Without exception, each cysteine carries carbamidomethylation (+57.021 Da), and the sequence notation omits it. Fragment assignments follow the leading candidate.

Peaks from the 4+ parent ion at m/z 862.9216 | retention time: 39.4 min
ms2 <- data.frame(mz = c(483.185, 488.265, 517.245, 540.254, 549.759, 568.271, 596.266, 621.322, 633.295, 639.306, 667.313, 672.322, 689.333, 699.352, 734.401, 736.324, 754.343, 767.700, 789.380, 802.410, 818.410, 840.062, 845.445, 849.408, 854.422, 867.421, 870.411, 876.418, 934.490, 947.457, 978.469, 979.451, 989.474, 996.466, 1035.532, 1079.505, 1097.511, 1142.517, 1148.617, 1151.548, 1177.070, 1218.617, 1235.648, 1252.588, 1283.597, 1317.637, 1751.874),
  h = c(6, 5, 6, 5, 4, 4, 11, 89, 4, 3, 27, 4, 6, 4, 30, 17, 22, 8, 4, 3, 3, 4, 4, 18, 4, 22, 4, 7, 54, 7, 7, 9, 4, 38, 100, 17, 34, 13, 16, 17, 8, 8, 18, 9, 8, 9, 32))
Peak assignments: 621.322 -> y5 | 734.401 -> y6 | 934.490 -> y8 | 1035.532 -> y9 | 1148.617 -> y10 | 1235.648 -> y11 | 1751.874 -> y15 | 818.410 -> y21^3 | 483.185 -> b4 | 596.266 -> b5 | 667.313 -> b6 | 754.343 -> b7 | 867.421 -> b8 | 996.466 -> b9 | 1097.511 -> b10 | 1283.597 -> b11 | 849.408 -> b15^2 | 979.451 -> b17^2 | 767.700 -> b20^3 | 845.445 -> y7-18 | 1218.617 -> y11-17 | 736.324 -> b7-18 | 978.469 -> b9-18 | 1079.505 -> b10-18 | 540.254 -> b10-18^2 | 633.295 -> b11-18^2 | 1142.517 -> b20-17^2 | 568.271 -> a5 | 517.245 -> int PYQQ
First choice: HSEELASLETWDNGKPYQQSLTAEIPMFAR
How sure: near certain, 99%
PTMs: none
Chemical formula: C152H230N40O50S
Monoisotopic mass: 3447.6405 Da
Precursor mass error: +4.9 ppm
Explained intensity: 85%

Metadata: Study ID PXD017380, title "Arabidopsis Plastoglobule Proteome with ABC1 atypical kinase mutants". Source organism: Arabidopsis thaliana. The study asks how loss of ABC1 atypical kinases changes the protein composition of chloroplast plastoglobules and thylakoids in Arabidopsis. Wild type and null mutants abc1k1, abc1k3 and abc1k6 were grown on soil, and plastoglobule and thylakoid proteins were separated on two gels (biological replicates). Each lane was cut into gel slices and analysed by label-free LC-MS/MS. Sample conditions: strain: Col-0; time: 2.5 weeks growth; medium: soil, 16 hour photoperiod. Proteolytic enzyme: trypsin. The instrument was Q Exactive.